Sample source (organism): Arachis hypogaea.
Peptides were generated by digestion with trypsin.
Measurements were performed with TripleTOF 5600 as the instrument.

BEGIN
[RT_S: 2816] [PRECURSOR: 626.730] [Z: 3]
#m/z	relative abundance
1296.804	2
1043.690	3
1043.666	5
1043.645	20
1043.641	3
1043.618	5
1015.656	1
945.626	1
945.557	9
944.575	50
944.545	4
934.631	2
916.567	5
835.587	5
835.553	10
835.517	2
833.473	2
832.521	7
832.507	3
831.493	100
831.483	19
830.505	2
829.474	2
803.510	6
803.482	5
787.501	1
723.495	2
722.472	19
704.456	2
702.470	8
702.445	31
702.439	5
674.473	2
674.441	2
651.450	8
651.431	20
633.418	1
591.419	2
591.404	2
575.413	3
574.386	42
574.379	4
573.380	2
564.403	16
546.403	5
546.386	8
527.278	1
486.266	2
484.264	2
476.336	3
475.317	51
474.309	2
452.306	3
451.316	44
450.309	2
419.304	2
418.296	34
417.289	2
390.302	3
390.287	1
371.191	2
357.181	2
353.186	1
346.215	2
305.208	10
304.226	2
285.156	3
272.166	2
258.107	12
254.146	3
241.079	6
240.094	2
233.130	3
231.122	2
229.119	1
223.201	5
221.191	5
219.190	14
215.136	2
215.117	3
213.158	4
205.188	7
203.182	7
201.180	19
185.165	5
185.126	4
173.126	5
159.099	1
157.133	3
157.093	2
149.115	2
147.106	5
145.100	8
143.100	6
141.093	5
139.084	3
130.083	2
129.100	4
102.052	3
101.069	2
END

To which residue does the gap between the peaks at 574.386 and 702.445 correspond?
With a residue mass of 128.059, glutamine (Q) matches the gap of 128.059.

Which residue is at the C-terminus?
Lysine, written K.

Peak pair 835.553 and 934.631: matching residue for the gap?
The spacing comes out at 99.078. That corresponds to valine (V), residue mass 99.068.

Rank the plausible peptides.
(itraq8)-LGVQELVLASLK(itraq8)
Certainty: secure, 99%
Runners-up: none in contention

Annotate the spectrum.
m/z 451.316: y1
m/z 564.403: y2
m/z 651.431: y3
m/z 722.472: y4
m/z 835.553: y5
m/z 934.631: y6
m/z 418.296: b1
m/z 475.317: b2
m/z 574.386: b3
m/z 702.445: b4
m/z 831.483: b5
m/z 944.575: b6
m/z 1043.641: b7
m/z 633.418: y3-H2O
m/z 704.456: y4-H2O
m/z 390.302: a1
m/z 546.386: a3
m/z 185.165: int. LV-CO
m/z 213.158: int. LV
m/z 258.107: int. QE
m/z 285.156: int. GVQ
m/z 371.191: int. QEL
m/z 101.069: imm Q

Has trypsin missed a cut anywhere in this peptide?
No, none.

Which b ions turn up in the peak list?
b1, b2, b3, b4, b5, b6 and b7.